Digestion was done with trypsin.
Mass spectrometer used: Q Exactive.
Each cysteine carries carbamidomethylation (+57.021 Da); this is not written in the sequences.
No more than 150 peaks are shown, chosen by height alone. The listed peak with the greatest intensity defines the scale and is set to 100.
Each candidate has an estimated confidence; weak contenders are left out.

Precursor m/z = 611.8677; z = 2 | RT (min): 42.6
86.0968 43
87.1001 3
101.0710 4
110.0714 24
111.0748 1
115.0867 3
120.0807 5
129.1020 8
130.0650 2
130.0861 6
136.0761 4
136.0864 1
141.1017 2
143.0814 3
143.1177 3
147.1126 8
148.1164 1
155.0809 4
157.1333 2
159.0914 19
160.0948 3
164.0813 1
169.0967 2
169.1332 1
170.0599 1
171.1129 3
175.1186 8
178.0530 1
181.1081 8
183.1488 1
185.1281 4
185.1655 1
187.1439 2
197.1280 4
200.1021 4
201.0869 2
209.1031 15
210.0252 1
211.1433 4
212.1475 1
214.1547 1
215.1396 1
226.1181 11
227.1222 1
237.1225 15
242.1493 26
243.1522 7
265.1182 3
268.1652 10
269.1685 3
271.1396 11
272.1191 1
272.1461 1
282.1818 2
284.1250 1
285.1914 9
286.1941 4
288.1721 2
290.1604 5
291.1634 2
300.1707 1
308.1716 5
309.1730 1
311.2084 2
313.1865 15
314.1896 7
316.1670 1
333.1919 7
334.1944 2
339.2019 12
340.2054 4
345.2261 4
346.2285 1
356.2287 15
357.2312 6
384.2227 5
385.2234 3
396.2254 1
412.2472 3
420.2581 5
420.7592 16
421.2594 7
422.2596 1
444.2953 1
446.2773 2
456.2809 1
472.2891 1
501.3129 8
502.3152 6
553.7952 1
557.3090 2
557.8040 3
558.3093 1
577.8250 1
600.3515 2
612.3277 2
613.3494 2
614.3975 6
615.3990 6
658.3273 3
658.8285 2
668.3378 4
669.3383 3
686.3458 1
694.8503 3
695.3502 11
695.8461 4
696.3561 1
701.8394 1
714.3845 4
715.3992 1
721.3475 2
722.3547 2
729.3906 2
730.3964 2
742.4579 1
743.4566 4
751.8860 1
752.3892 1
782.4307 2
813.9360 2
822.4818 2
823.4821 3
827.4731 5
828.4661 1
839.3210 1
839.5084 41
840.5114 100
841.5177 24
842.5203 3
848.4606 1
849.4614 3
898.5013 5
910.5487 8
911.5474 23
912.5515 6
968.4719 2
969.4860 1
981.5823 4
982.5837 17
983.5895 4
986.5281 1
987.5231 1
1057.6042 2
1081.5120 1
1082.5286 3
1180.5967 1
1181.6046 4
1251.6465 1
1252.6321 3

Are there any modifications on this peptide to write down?
Negative.

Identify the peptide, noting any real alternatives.
1) AGLAAPQIGVGLR - near certain, 99%

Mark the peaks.
86.10 [immonium L/I], 87.10 [immonium L/I 13C], 101.07 [a2], 175.12 [y1], 214.15 [a3], 242.15 [b3], 243.15 [b3 13C], 285.19 [a4], 286.19 [a4 13C], 313.19 [b4], 314.19 [b4 13C], 339.20 [internal PQI], 340.21 [internal PQI 13C], 345.23 [y3], 346.23 [y3 13C], 356.23 [a5], 357.23 [a5 13C], 384.22 [b5], 385.22 [b5 13C], 396.23 [internal PQIG], 420.26 [y8++], 444.30 [y4], 501.31 [y5], 614.40 [y6], 742.46 [y7], 822.48 [y8-NH3], 839.51 [y8], 910.55 [y9], 981.58 [y10]